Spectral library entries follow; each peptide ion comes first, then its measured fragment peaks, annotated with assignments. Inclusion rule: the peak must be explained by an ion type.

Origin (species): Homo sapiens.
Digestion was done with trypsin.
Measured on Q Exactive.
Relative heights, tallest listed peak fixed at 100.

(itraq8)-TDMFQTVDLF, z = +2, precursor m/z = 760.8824
101.071	25	imm(Q)
104.053	21	imm(M)
166.086	24	y1
279.171	11	y2
305.209	35	whole tag
406.258	14	b1
503.276	10	b2-H2O
521.284	96	b2
624.330	12	a3
652.324	100	b3
771.398	19	a4
799.392	57	b4
927.451	33	b5
1010.488	24	b6-H2O
1242.592	14	b8
Posterior probability: 0.99

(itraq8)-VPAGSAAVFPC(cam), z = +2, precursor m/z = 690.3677
133.043	6	imm(C(cam))
179.049	45	y1
226.118	2	internal PAG
258.092	4	y2-H2O
276.101	100	y2
305.210	11	whole tag
313.150	4	internal PAGS
376.288	6	a1
404.279	56	b1
423.171	6	y3
455.224	7	internal PAGSAA
698.412	6	b5-H2O
716.424	4	b5
787.464	7	b6
858.494	12	b7
957.571	6	b8
Posterior probability: 0.99

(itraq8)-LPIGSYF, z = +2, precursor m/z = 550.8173
136.076	100	imm(Y)
166.086	16	y1
183.149	17	internal PI-CO
211.144	6	internal PI
268.166	6	internal PIG
305.209	11	whole tag
329.150	8	y2
355.196	4	internal PIGS
390.298	11	a1
418.294	90	b1
455.189	1	y4-H2O
515.344	3	b2
628.433	4	b3
685.450	6	b4
744.489	2	a5
754.472	9	b5-H2O
772.482	4	b5
Posterior probability: 0.98

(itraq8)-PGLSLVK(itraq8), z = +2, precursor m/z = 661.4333
305.209	36	whole tag
451.315	100	y1
459.282	13	b2
544.376	10	a3
550.384	61	y2
572.369	13	b3
641.392	10	b4-H2O
659.401	9	b4
663.469	19	y3
750.504	13	y4
754.474	8	b5-H2O
772.482	11	b5
871.551	8	b6
920.610	5	y6
Posterior probability: 0.99